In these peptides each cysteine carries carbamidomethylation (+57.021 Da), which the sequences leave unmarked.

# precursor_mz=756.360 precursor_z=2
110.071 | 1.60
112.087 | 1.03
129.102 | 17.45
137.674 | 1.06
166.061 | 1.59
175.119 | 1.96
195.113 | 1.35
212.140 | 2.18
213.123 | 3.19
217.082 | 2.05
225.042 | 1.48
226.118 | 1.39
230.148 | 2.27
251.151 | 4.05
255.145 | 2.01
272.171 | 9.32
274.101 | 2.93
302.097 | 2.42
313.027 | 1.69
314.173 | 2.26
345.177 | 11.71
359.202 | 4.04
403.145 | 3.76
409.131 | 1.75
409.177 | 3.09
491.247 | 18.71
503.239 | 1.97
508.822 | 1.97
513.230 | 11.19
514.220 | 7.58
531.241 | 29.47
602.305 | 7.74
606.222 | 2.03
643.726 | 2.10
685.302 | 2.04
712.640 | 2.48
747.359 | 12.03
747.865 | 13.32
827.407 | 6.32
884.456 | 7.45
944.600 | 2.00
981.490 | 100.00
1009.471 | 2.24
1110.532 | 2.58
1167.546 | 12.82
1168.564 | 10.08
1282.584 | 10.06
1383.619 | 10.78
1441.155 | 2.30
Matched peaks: {"112.087": "R-NH3 immonium", "175.119": "y1", "212.140": "b2-H2O", "213.123": "b2-NH3", "217.082": "int. TD", "226.118": "int. PQ", "230.148": "b2", "255.145": "y2-NH3", "272.171": "y2", "274.101": "int. TDG", "302.097": "int. DGE", "345.177": "b3", "359.202": "y3", "403.145": "int. TDGE", "491.247": "y9 2+", "513.230": "b5-H2O", "514.220": "b5-NH3", "531.241": "b5", "602.305": "y5", "747.359": "parent-H2O 2+", "747.865": "parent-H2O 2+ 13C", "827.407": "y7", "981.490": "y9", "1110.532": "y10", "1167.546": "y11", "1282.584": "y12", "1383.619": "y13"}
First choice: KTDGEPGPQGWSPR
Confidence: 90%
PTMs: none | Elemental formula: C65H98N20O22 | Theoretical neutral mass: 1510.7165 Da | Share of listed intensity explained: 80% | Cleavages seen: 10 of 13 | Taxon: Homo sapiens

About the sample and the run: Source species: Homo sapiens. Fragmentation | HCD.